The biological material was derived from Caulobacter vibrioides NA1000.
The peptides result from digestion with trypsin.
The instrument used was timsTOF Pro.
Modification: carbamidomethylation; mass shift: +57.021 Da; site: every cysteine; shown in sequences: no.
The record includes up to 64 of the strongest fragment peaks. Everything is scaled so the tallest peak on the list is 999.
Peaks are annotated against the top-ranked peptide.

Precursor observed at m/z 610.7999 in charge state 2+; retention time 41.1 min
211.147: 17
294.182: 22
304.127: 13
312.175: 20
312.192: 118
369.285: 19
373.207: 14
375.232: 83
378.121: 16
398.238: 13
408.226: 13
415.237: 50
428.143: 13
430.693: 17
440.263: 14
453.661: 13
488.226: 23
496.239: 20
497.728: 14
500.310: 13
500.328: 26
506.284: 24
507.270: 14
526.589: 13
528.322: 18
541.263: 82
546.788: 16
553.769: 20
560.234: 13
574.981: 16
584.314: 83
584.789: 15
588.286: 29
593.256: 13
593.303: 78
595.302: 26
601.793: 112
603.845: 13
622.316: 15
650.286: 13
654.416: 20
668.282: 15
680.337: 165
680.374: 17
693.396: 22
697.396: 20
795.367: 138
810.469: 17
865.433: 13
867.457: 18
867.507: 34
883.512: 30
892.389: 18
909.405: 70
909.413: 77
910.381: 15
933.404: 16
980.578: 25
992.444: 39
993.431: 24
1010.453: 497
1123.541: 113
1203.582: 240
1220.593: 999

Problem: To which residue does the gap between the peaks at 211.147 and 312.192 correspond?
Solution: Difference 101.045, in line with threonine (T) (residue mass 101.048).

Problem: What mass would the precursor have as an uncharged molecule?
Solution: 1219.585 Da [(m/z − 1.00728) × 2].

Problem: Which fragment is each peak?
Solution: 375.232 = y(3) +SLR; 506.284 = y(4) +M; 593.303 = y(5) +S; 680.337 = y(6) +S; 795.367 = y(7) +D; 909.413 = y(8) +N; 1010.453 = y(9) +T; 1123.541 = y(10) +L; 211.147 = b(2) +PL; 312.192 = b(3) +T; 541.263 = b(5) +ND; 933.404 = b(9); 892.389 = y(8)-NH3; 992.444 = y(9)-H2O; 993.431 = y(9)-NH3; 553.769 = y(10)-NH3^2+; 294.182 = b(3)-H2O; 408.226 = b(4)-H2O; 601.793 = precursor-H2O^2+; 1220.593 = precursor

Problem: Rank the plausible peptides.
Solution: PLTNDSSMSLR
Assignment confidence: 0.99

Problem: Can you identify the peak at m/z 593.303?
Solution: The ion y(5) gives the peak at m/z 593.303; it corresponds to the last 5 residues (SMSLR), charge 1+.

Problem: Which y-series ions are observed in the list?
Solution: y3, y4, y5, y6, y7, y8, y9 and y10.